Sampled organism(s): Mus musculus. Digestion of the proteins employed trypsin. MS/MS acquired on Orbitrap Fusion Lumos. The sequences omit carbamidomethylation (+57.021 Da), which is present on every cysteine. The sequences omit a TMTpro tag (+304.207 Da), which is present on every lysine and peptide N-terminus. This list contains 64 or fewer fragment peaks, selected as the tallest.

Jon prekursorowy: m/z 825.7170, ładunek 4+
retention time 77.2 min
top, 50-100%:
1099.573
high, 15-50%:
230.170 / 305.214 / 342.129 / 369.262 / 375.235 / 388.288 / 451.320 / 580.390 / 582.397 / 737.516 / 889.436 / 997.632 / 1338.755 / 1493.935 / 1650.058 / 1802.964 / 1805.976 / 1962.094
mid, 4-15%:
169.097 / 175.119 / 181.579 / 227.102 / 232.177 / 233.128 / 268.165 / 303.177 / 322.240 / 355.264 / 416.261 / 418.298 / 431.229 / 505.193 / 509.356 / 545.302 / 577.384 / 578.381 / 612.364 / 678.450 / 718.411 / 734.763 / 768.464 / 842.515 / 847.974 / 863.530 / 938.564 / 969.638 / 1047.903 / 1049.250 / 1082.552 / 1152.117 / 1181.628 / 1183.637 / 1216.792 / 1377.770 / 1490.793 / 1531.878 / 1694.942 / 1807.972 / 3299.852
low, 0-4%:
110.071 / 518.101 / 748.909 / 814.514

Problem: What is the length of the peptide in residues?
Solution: The peptide has 20 residues.

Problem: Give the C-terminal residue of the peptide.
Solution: Arginine, R.

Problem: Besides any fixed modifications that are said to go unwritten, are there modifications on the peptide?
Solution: No.

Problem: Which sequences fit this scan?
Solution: KPYPEDPAVYKPLSQEELQR (prob. 99%)

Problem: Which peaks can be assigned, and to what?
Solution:
mz,ion
169.097,internal-PA
175.119,y1
227.102,internal-PE
268.165,internal-PAV
303.177,y2
305.214,cleaved tag
342.129,internal-PED
369.262,b1 2+
416.261,y3
431.229,internal-PAVY
505.193,internal-YPED
545.302,y4
612.364,b5 2+
718.411,b7 2+
737.516,b1
847.974,y11 2+
863.530,internal-PAVYK
889.436,y7
969.638,a3
997.632,b3
1082.552,y9-NH3
1099.573,y9
1152.117,y17 2+
1338.755,b6
1531.878,y10
1694.942,y11
1962.094,y14
3299.852,prec

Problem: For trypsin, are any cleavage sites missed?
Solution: Zero.

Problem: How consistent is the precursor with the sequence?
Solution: The theoretical value, m/z 825.7169, yields a relative error of +0.2 ppm.

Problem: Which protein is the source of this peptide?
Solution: CCR4-NOT transcription complex subunit 4 (Cnot4, Q8BT14), residues 58 to 77.